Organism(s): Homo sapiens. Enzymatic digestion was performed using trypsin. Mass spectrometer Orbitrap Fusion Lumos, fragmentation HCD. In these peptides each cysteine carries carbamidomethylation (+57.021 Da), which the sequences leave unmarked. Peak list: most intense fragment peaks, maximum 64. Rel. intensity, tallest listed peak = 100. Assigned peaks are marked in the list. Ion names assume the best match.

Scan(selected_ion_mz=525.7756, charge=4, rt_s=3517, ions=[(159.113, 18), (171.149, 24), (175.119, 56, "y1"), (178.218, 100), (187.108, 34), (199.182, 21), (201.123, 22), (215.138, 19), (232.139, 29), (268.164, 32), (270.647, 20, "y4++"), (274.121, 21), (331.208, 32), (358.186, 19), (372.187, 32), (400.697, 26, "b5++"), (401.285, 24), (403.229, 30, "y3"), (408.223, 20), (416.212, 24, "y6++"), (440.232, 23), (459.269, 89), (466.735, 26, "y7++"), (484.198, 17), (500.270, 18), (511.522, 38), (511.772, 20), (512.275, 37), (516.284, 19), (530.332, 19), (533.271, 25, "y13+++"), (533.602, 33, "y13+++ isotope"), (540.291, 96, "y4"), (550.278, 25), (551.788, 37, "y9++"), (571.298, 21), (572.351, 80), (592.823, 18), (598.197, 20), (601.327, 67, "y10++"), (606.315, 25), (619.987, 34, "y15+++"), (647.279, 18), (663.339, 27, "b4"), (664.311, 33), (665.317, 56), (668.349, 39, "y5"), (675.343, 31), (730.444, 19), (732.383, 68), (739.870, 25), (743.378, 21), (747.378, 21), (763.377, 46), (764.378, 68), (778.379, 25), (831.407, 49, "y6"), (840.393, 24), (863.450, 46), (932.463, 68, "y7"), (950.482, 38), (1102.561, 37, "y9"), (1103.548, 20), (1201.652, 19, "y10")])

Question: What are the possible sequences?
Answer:
1) K(gg)FICHVVGITYQHIDR, confident
Probably mixed in: GDFCIQVGR, 2+, precursor 526.25. Ions: y2 232.139, y3 331.208, y4 459.269, y5 572.351, y6 732.383